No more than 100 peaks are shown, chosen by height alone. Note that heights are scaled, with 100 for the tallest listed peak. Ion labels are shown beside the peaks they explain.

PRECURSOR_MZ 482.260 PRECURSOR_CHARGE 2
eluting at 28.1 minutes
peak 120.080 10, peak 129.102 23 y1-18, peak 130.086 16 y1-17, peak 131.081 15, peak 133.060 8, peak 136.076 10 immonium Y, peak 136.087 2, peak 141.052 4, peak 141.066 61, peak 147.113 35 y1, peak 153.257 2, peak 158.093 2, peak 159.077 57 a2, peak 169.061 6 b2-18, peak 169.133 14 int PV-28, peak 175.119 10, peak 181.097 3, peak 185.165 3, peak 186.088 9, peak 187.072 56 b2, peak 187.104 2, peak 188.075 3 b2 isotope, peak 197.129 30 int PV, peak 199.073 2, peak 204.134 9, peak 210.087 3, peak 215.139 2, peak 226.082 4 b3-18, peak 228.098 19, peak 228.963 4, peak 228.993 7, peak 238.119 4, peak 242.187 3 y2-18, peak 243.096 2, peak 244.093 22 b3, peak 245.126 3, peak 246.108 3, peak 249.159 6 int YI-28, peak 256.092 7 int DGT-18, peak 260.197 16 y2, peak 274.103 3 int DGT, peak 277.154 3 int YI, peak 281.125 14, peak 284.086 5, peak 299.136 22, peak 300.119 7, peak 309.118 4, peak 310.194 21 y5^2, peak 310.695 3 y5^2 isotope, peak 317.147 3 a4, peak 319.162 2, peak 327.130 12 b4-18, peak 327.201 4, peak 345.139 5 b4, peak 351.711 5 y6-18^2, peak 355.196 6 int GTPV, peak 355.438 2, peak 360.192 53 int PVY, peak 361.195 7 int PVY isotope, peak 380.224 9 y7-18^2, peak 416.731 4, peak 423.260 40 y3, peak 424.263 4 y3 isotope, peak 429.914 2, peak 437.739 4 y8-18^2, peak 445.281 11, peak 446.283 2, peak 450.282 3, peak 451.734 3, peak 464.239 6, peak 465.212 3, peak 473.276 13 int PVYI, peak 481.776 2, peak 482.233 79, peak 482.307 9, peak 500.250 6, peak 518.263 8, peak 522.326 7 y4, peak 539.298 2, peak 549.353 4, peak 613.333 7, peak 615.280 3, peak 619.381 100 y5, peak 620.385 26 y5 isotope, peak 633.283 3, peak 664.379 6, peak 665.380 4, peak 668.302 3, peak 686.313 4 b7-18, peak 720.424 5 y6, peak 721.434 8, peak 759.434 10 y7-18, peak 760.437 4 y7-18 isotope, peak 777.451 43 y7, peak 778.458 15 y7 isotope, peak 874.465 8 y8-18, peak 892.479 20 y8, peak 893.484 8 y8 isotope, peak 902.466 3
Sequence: ADGTPVYIK
Match probability: 0.99
Monoisotopic mass: 962.5073 Da; Bond coverage: 8 of 8; Precursor neutral mass: 962.505 Da; Residues the ladder does not order: none

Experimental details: Recorded for this sample: organism: Metallosphaera javensis and Candidatus Micrarchaeota ARM-1; material: whole cells; treatment: co-culture with symbiont ARM-1. The proteins had been digested by trypsin. Setup: Orbitrap Exploris 480, HCD.